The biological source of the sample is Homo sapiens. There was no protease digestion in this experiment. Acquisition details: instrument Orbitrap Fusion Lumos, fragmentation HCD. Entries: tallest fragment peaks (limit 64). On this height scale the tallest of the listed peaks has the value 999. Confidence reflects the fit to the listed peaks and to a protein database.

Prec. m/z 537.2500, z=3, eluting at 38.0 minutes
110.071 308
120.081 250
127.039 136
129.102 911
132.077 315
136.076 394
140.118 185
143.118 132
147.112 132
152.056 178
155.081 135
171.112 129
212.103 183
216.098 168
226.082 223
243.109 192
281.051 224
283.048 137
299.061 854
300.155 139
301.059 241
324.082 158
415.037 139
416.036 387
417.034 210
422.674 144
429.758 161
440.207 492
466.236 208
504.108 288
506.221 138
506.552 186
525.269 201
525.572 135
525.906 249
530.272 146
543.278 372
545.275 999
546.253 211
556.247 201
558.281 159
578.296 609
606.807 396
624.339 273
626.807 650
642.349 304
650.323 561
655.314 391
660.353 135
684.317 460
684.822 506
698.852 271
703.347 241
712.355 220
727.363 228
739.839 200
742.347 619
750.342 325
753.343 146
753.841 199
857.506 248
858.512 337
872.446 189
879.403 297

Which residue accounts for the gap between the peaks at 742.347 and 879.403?
The gap equals 137.056 and corresponds to histidine (H), which has a residue mass of 137.059.

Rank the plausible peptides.
NQDYPIHSVEDRH - firm

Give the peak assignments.
545.275 [y9++] | 626.807 [y10++] | 742.347 [y6+] | 684.822 [y11++ isotope] | 440.207 [y7++] | 684.317 [y11++] | 136.076 [immonium Y] | 655.314 [y5+] | 110.071 [immonium H] | 879.403 [y7+] | 226.082 [b2-NH3+] | 556.247 [y4+] | 739.839 [y12-NH3++] | 243.109 [b2+]